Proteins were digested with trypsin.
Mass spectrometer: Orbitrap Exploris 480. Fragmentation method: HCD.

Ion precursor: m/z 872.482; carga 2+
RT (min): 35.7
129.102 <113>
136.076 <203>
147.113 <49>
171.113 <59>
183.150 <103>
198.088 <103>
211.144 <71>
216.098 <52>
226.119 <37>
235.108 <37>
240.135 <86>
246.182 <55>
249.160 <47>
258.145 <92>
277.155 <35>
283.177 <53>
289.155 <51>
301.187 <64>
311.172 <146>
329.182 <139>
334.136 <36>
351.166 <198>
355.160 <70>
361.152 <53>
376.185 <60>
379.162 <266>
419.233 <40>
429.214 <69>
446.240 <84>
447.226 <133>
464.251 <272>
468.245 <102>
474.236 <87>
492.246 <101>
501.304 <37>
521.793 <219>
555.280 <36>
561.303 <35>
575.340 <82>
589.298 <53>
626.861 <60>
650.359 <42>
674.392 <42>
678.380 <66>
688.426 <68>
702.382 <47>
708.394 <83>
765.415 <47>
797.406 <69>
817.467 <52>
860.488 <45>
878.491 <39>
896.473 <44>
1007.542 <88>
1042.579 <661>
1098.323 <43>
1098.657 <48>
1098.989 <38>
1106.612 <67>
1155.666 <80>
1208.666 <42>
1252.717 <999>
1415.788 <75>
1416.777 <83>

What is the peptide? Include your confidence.
- IGSAYPLPQELSIEVK	0.99

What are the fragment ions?
129.102 y1-18 | 136.076 imm Y | 147.113 y1 | 171.113 b2 | 183.150 PL-28 internal | 198.088 GSA-18 internal | 211.144 PL internal | 216.098 GSA internal | 226.119 PQ internal | 235.108 AY internal | 240.135 b3-18 | 246.182 y2 | 258.145 b3 | 301.187 a4 | 311.172 b4-18 | 329.182 b4 | 355.160 PQE internal | 379.162 GSAY internal | 464.251 a5 | 468.245 LPQE internal | 474.236 b5-18 | 492.246 b5 | 521.793 y9^2 | 555.280 PQELS internal | 561.303 a6 | 575.340 y5 | 589.298 b6 | 626.861 y11^2 | 674.392 a7 | 678.380 PLPQEL internal | 688.426 y6 | 702.382 b7 | 708.394 y12^2 | 817.467 y7 | 1042.579 y9 | 1155.666 y10 | 1252.717 y11 | 1415.788 y12

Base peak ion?
m/z 1252.717 is assigned as y11, that is, the last 11 residues (PLPQELSIEVK), charge 1+.